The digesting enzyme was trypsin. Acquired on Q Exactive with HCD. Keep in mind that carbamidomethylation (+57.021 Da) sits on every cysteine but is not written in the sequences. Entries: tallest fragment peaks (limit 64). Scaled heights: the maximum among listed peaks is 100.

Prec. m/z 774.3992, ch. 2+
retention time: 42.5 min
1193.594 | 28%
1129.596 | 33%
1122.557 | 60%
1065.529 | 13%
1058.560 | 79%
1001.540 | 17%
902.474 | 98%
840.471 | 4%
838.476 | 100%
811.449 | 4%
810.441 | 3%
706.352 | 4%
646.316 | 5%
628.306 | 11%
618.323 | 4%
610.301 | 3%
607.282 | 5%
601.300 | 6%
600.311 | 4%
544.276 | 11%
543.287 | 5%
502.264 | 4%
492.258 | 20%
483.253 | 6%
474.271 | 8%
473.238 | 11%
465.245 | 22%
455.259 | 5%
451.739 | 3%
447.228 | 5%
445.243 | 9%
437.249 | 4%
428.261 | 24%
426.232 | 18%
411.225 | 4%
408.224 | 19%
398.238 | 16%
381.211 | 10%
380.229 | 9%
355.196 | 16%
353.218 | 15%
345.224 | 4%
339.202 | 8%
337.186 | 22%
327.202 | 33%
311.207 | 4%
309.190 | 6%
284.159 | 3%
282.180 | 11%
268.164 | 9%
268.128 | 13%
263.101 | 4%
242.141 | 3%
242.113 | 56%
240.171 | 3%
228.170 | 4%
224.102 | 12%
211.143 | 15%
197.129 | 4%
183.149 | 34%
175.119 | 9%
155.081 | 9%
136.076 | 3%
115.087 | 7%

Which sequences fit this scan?
SGPLAGYPVVDM(+15.99)GIR
How sure: firm, 99%

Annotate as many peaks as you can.
- 838.476: y8-CH4SO
- 902.474: y8
- 1058.560: y10-CH4SO
- 1122.557: y10
- 242.113: b3
- 183.149: PL-CO internal
- 327.202: a4
- 1129.596: y11-CH4SO
- 1193.594: y11
- 428.261: y4-CH4SO
- 337.186: b4-H2O
- 465.245: b6-H2O
- 492.258: y4
- 408.224: b5-H2O
- 426.232: b5
- 1001.540: y9-CH4SO
- 398.238: a5
- 355.196: b4
- 211.143: PL internal
- 1065.529: y9
- 224.102: b3-H2O
- 628.306: b7-H2O
- 282.180: PLA internal
- 155.081: GP internal
- 268.164: GPL internal
- 175.119: y1
- 339.202: GPLA internal
- 483.253: b6
- 607.282: y5
- 646.316: b7
- 543.287: y5-CH4SO
- 455.259: a6
- 502.264: PLAGY internal
- 618.323: a7
- 345.224: y3
- 197.129: PV internal
- 411.225: PVVD internal
- 706.352: y6
- 451.739: y8++
- 136.076: imm. Y

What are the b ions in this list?
b3, b4, b5, b6 and b7.

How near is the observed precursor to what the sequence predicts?
Theoretical m/z 774.3980; mass error +1.6 ppm.